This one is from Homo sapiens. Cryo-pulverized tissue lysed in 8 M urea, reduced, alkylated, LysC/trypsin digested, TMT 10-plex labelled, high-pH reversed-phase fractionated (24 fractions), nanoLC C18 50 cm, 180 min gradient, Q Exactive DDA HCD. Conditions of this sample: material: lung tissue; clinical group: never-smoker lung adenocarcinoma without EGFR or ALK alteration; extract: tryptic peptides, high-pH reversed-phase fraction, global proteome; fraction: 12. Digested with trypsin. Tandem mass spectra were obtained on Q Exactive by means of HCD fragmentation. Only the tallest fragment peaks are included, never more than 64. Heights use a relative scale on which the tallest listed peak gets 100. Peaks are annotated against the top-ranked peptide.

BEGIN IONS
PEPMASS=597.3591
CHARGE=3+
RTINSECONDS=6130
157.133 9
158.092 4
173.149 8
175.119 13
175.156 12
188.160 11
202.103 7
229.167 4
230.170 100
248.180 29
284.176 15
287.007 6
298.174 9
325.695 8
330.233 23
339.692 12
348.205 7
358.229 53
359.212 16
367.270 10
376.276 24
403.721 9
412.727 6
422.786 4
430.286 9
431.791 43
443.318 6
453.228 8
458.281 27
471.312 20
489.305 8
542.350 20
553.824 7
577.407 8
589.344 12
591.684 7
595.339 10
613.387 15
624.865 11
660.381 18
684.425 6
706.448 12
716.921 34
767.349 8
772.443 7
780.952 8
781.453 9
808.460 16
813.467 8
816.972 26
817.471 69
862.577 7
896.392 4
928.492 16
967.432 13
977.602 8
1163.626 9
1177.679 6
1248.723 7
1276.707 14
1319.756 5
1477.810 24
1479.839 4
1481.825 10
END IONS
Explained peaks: 376.276 y1 +K[+229.1629]; 367.270 y2++ +K[+229.1629]; 862.577 y3 +E; 431.791 y3++; 977.602 y4 +D; 489.305 y4++; 553.824 y5++ +E; 1177.679 y6 +A; 589.344 y6++; 1248.723 y7 +A; 624.865 y7++; 1319.756 y8 +A; 660.381 y8++; 716.921 y9++ +L; 358.229 b1 +[+229.1629]-Q; 471.312 b2 +L; 542.350 b3 +A; 613.387 b4 +A; 684.425 b5 +A; 813.467 b6 +E; 928.492 b7 +D; 422.786 y3-H2O++; 330.233 a1; 443.318 a2; 591.684 precursor-NH3+++; 230.170 whole tag
Proposed peptide: [+229.1629]-QLAAAEDEK[+229.1629]K[+229.1629] (prob. 99%)
Mods: a TMT 6/10/11-plex tag on the N-terminus, a TMT 6/10/11-plex tag on K9 and a TMT 6/10/11-plex tag on K10; Cleavages seen: 9 of 9; Observed mass: 1789.055 Da; Residues the ladder does not order: none
Likely also present: [+229.1629]-EVHTQAENAEFMR/3 at m/z 597.63, with 175.119 y1; 453.228 y3; 458.281 b2; 595.339 b3; 767.349 y6; 896.392 y7; 967.432 y8